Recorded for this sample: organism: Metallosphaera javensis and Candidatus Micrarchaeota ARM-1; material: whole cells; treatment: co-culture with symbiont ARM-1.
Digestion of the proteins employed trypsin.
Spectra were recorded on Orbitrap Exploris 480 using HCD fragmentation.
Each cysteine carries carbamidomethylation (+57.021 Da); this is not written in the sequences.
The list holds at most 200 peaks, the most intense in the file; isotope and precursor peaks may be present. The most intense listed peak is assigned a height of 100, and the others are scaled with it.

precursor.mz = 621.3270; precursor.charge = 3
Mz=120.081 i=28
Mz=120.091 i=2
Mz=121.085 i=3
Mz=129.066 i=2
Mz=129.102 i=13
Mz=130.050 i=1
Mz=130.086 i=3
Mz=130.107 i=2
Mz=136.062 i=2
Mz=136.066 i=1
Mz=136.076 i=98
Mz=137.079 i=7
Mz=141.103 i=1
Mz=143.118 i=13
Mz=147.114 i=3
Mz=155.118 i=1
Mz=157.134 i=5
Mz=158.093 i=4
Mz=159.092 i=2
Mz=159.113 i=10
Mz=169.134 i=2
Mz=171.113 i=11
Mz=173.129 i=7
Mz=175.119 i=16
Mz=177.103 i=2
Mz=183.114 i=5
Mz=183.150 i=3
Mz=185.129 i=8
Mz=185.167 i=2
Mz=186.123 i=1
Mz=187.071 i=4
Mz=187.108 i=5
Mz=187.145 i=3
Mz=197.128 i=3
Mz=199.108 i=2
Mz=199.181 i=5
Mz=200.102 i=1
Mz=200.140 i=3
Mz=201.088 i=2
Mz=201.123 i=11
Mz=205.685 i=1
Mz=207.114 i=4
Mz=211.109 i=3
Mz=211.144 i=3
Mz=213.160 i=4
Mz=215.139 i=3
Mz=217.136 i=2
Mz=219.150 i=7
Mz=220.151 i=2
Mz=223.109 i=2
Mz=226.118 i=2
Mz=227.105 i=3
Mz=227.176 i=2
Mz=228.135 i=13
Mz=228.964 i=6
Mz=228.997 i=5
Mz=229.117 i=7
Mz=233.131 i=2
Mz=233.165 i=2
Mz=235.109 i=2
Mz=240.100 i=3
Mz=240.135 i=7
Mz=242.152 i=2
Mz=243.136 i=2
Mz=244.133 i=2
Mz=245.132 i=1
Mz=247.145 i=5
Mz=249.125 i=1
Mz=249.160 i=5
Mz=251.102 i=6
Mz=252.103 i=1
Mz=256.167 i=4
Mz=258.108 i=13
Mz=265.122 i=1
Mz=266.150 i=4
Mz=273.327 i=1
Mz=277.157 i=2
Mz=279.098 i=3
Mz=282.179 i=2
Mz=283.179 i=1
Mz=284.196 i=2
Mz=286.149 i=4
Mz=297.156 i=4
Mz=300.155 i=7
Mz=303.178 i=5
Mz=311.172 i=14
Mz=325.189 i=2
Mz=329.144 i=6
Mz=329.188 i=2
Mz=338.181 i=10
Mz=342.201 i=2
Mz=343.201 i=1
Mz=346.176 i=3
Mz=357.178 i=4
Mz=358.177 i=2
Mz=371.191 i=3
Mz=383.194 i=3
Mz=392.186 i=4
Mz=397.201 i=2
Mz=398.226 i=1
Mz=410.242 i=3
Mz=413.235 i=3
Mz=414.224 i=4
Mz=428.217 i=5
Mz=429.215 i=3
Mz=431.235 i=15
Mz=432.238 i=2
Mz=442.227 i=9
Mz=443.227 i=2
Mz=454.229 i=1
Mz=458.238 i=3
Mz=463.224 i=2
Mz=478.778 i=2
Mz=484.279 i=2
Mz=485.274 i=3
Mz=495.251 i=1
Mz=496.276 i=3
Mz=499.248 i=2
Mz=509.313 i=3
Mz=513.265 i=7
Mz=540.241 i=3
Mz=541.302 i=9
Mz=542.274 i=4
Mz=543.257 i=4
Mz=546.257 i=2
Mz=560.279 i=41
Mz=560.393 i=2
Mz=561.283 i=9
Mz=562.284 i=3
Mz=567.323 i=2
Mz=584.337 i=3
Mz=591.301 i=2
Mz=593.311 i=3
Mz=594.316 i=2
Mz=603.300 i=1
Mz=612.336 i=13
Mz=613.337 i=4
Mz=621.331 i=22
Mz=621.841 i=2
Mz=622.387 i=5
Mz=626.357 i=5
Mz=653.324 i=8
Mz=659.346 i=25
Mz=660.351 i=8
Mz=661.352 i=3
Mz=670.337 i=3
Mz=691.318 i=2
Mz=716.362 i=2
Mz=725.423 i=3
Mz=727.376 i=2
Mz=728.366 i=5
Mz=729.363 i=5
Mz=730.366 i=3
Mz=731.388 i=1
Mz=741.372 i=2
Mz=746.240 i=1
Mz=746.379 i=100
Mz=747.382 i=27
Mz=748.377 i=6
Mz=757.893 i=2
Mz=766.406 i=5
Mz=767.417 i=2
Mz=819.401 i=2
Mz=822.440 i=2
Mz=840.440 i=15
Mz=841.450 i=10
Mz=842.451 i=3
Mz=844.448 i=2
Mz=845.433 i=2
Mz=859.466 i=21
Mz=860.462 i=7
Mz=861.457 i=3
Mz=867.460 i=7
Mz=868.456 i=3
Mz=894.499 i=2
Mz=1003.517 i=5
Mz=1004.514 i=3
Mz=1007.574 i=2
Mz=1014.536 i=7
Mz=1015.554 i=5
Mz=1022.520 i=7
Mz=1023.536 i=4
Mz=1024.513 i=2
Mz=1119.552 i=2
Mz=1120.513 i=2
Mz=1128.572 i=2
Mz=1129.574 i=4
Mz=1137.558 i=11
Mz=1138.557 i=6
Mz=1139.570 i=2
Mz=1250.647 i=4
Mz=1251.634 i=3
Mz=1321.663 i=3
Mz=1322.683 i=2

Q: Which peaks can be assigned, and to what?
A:
175.119	y1+
303.178	y2+
431.235	y3+
560.279	y4+
659.346	y5+
746.379	y6+
859.466	y7+
1022.520	y8+
1137.558	y9+
1250.647	y10+
1321.663	y11+
171.113	b2+
228.135	b3+
357.178	b4+
428.217	b5+
541.302	b6+
612.336	b7+
725.423	b8+
840.440	b9+
1003.517	b10+
158.093	y1-NH3+
286.149	y2-NH3+
542.274	y4-H2O+
543.257	y4-NH3+
728.366	y6-H2O+
729.363	y6-NH3+
1119.552	y9-H2O+
1120.513	y9-NH3+
822.440	b9-H2O+
143.118	a2+
200.140	a3+
584.337	a7+
621.331	prec+++
129.066	int. AG
157.134	int. AL-CO
159.113	int. SV-CO
173.129	int. LS-CO
183.114	int. LS-H2O
185.129	int. AL
187.071	int. GE
187.108	int. SV
201.088	int. EA
201.123	int. LS
229.117	int. LD
240.100	int. EQ-H2O
249.160	int. YL-CO
251.102	int. DY-CO
256.167	int. ALA
258.108	int. EQ
277.157	int. YL
279.098	int. DY
300.155	int. ALD
329.144	int. AGEA
371.191	int. GEAL
136.076	Y immonium
137.079	Y immonium M+1
252.103	int. DY-CO M+1
432.238	y3+ M+1
561.283	y4+ M+1
562.284	y4+ M+2
613.337	b7+ M+1
660.351	y5+ M+1
661.352	y5+ M+2
730.366	y6-NH3+ M+1
747.382	y6+ M+1
841.450	b9+ M+1
842.451	b9+ M+2
860.462	y7+ M+1
1004.514	b10+ M+1
1138.557	y9+ M+1
1139.570	y9+ M+2

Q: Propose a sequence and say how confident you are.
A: VAGEALALDYLSVEQQR (confidence 0.99)